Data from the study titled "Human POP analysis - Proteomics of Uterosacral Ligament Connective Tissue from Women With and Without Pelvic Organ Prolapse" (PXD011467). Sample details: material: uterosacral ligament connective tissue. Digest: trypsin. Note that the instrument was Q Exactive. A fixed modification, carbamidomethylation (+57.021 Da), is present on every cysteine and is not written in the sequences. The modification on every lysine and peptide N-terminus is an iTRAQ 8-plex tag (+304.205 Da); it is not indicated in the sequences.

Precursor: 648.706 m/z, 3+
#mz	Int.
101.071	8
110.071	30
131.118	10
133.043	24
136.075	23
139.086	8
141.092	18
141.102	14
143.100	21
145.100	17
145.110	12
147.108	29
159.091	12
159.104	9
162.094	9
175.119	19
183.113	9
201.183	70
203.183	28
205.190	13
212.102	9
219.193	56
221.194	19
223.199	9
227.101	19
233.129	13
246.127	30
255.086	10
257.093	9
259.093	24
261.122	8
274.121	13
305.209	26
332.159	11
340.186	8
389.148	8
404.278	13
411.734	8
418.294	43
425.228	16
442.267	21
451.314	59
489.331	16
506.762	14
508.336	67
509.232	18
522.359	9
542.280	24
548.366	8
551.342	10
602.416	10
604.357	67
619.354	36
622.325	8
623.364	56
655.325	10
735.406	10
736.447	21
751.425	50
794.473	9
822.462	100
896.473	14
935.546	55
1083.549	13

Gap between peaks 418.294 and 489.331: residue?
Here the gap is 71.037, a match for alanine (A) with its residue mass of 71.037.

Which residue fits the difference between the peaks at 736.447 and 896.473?
Taking the difference yields 160.026, in agreement with cysteine (C) with carbamidomethylation, residue mass 160.031.

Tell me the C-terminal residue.
K (lysine).

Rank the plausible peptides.
LADFALLCLDGK [firm, 99%]

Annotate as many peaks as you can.
133.043 -> imm(C(cam)), 305.209 -> tag ion, 389.148 -> CLD internal, 418.294 -> b(1), 451.314 -> y(1), 489.331 -> b(2), 508.336 -> y(2), 604.357 -> b(3), 623.364 -> y(3), 736.447 -> y(4), 751.425 -> b(4), 794.473 -> a(5), 822.462 -> b(5), 896.473 -> y(5), 935.546 -> b(6)

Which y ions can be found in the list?
y1, y2, y3, y4 and y5.